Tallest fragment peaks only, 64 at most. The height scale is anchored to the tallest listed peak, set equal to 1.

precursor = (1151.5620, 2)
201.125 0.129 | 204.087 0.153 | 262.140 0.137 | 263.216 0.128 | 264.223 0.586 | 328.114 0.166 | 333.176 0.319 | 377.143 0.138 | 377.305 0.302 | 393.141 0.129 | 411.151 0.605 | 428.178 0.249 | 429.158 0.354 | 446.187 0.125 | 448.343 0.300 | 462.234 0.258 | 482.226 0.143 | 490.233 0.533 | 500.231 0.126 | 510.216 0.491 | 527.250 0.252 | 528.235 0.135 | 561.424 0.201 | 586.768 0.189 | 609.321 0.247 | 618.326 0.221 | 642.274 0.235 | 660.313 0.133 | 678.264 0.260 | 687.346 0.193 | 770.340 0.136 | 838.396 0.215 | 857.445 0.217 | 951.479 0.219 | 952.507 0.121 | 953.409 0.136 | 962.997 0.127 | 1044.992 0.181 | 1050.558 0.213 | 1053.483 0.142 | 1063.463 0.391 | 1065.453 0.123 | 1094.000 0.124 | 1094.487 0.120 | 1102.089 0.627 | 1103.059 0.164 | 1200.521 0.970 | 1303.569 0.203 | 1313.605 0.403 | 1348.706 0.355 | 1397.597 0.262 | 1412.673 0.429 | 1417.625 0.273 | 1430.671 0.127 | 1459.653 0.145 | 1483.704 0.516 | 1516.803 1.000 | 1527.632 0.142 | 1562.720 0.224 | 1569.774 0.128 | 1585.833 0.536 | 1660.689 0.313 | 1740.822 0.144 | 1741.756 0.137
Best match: GFGDLKS[Phospho]PAGLQVLNDYLADK at M+1, probability 0.99
Modified residues: phosphorylation on S7 | Theoretical neutral mass: 2300.1090 Da | Intensity explained: 34% | Cleavages seen: 11 of 20 | From protein: Elongation factor 1-beta (EEF1B2, P24534) | Residues: 2-22 | Protein's organism: Homo sapiens
Ions assigned: 1516.803 [y14] | 1102.089 [parent-H3PO4^2] | 1585.833 [y15-H3PO4] | 490.233 [b5] | 1348.706 [y12] | 333.176 [y3] | 462.234 [a5] | 609.321 [y5] | 618.326 [b6] | 951.479 [y8] | 857.445 [y16-H3PO4^2] | 838.396 [y7] | 1050.558 [y9] | 687.346 [b7-H3PO4] | 377.143 [b4] | 262.140 [y2] | 953.409 [b9] | 393.141 [internal-NDY] | 962.997 [y17^2]

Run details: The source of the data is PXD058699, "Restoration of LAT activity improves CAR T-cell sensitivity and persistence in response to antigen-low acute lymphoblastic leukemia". Biological source: Homo sapiens. Digestion of the proteins employed trypsin. Run on Q Exactive HF-X. The software merged each recognised isotope cluster into one peak at charge 1.